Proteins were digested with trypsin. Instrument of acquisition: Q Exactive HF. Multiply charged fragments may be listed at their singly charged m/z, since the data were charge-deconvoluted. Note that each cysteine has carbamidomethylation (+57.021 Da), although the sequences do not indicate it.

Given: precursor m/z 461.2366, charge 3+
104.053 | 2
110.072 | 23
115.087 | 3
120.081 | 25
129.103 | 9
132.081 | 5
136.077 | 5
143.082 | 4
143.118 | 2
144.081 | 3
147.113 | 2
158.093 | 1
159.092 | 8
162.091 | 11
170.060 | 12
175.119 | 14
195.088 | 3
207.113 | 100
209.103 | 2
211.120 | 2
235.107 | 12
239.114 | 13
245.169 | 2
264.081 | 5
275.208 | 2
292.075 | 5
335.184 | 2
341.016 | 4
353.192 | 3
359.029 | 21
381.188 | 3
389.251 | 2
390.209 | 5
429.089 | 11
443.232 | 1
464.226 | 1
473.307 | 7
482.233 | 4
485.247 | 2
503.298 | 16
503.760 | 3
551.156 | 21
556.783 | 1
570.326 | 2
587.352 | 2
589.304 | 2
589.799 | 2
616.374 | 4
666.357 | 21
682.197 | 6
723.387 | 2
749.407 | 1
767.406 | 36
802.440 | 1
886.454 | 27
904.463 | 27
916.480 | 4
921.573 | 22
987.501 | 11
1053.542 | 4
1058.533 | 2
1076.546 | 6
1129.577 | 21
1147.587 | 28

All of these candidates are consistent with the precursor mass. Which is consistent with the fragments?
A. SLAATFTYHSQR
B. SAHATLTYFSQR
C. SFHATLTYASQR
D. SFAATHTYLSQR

Option D, SFAATHTYLSQR. The counts of b and y ions that match are 2 for A, 2 for B, 4 for C and 9 for D.

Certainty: 90%
Interpreted peaks:
- imm(H), 110.072
- int. AA-CO, 115.087
- imm(F), 120.081
- imm(Y), 136.077
- int. AA, 143.082
- y1-NH3, 158.093
- y1, 175.119
- a2, 207.113
- int. TH-CO, 211.120
- b2, 235.107
- int. TH, 239.114
- int. AATH, 381.188
- y3, 390.209
- y4, 503.298
- y5, 666.357
- y6, 767.406
- y7-H2O, 886.454
- y7, 904.463
- y8-H2O, 987.501
- y9-H2O, 1058.533
- y9, 1076.546
- y10-H2O, 1129.577
- y10, 1147.587